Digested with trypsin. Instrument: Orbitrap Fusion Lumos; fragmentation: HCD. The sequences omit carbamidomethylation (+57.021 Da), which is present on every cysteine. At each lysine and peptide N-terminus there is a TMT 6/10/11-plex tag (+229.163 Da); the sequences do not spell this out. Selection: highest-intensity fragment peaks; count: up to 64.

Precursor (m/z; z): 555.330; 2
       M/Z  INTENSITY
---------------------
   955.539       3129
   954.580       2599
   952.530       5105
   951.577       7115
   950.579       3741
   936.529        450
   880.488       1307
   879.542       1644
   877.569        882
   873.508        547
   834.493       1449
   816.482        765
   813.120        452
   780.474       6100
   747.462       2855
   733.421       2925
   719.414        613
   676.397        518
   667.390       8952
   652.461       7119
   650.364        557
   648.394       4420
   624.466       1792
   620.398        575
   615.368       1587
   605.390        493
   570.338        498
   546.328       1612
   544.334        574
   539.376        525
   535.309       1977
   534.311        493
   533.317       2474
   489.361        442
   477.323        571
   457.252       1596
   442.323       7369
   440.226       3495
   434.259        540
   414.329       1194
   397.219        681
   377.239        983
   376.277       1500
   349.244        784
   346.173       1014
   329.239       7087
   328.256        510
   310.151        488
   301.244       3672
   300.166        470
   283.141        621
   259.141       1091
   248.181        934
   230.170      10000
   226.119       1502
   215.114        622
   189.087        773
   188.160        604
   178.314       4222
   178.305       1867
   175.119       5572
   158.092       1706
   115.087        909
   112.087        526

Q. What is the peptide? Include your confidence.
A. FGTIVSTR
Posterior probability: 99%

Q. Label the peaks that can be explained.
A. 112.087 = Imm-R-NH3; 158.092 = y1-NH3; 175.119 = y1; 230.170 = intact tag; 259.141 = y2-NH3; 346.173 = y3-NH3; 349.244 = a1; 377.239 = b1; 434.259 = b2; 535.309 = b3; 546.328 = parent-H2O++; 620.398 = a4; 648.394 = b4; 676.397 = y6; 733.421 = y7; 747.462 = b5; 816.482 = b6-H2O; 834.493 = b6

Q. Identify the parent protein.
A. Pyruvate dehydrogenase E1 component subunit alpha (AT9943_LOCUS7, A0A7G2DRX4), residues 777 to 784 (shared; other genes: 2).